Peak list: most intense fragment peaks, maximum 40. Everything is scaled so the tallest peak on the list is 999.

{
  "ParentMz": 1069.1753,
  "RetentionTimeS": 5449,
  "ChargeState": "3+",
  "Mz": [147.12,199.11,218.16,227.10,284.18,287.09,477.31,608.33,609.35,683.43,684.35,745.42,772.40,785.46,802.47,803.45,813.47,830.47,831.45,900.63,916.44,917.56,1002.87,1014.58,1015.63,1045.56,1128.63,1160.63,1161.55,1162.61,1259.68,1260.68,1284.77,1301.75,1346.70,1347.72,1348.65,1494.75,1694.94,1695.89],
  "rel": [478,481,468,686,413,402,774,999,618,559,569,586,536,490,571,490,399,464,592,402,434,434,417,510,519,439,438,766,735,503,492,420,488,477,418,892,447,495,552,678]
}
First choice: [Carbamyl]-KDPEGLFLQDNIVAEFSVDENGHMSATAK 75%
Peak assignments: 147.12 (y1) | 218.16 (y2) | 287.09 (b2) | 477.31 (y5) | 608.33 (y6) | 683.43 (b6) | 745.42 (y7) | 802.47 (y8) | 813.47 (b7-NH3) | 830.47 (b7) | 916.44 (y9) | 1045.56 (y10) | 1160.63 (y11) | 1259.68 (y12) | 1260.68 (y12 isotope) | 1346.70 (y13) | 1494.75 (b27++)

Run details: For digestion, trypsin was used. Method used for fragmentation: HCD. Fragments were measured at unit resolution, so match them within 0.5 m/z.